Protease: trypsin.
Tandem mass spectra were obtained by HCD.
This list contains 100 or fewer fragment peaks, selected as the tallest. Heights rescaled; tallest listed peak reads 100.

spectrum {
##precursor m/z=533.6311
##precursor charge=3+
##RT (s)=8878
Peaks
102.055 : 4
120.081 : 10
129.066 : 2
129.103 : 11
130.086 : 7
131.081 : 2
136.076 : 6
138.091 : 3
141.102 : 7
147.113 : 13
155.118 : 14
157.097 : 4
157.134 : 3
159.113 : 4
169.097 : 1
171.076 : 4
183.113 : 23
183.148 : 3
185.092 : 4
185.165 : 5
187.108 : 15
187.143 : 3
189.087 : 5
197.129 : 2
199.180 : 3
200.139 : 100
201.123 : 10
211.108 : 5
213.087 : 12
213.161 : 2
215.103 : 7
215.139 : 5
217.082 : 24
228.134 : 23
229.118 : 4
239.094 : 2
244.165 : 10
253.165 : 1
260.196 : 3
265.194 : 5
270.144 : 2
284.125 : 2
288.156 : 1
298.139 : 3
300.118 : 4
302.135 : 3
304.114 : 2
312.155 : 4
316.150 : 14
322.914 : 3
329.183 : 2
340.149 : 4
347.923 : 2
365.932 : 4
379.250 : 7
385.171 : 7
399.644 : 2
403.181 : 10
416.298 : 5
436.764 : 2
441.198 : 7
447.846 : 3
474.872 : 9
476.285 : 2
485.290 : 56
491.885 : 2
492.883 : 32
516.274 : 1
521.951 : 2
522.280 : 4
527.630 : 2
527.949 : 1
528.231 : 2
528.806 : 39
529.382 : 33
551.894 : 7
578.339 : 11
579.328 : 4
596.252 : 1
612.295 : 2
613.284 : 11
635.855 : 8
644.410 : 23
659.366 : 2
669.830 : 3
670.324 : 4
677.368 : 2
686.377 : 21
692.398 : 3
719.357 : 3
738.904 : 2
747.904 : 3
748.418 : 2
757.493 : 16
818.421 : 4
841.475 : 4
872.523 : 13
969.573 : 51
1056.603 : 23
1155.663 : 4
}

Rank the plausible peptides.
NLTDVSPDLDIRLK, probability 99%

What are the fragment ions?
y1 = 147.113, y2 = 260.196, y3 = 416.298, y4 = 529.382, y4^2 = 265.194, y5 = 644.410, y6 = 757.493, y6^2 = 379.250, y7 = 872.523, y7^2 = 436.764, y8 = 969.573, y8^2 = 485.290, y9 = 1056.603, y9^2 = 528.806, y10 = 1155.663, y10^2 = 578.339, y11^2 = 635.855, y12^2 = 686.377, b2 = 228.134, b3 = 329.183, y1-H2O = 129.103, y1-NH3 = 130.086, y8-H2O^2 = 476.285, y12-H2O^2 = 677.368, b2-NH3 = 211.108, b3-NH3 = 312.155, b6-H2O = 612.295, b6-NH3 = 613.284, a2 = 200.139, parent-H2O^3 = 527.630, parent-NH3^3 = 527.949, SP-CO internal = 157.097, VS-CO internal = 159.113, VS-H2O internal = 169.097, SP internal = 185.092, VS internal = 187.108, LT-CO internal = 187.143, TD-CO internal = 189.087, LT-H2O internal = 197.129, DL-CO internal = 201.123, PD internal = 213.087, DV internal = 215.103, LT internal = 215.139, TD internal = 217.082, DL internal = 229.118, DVS-H2O internal = 284.125, TDV-H2O internal = 298.139, SPD internal = 300.118, DVS internal = 302.135, TDV internal = 316.150, TDVS internal = 403.181, PDLD internal = 441.198

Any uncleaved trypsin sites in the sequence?
The chain stayed uncut after R12, which makes 1.

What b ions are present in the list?
b2 and b3.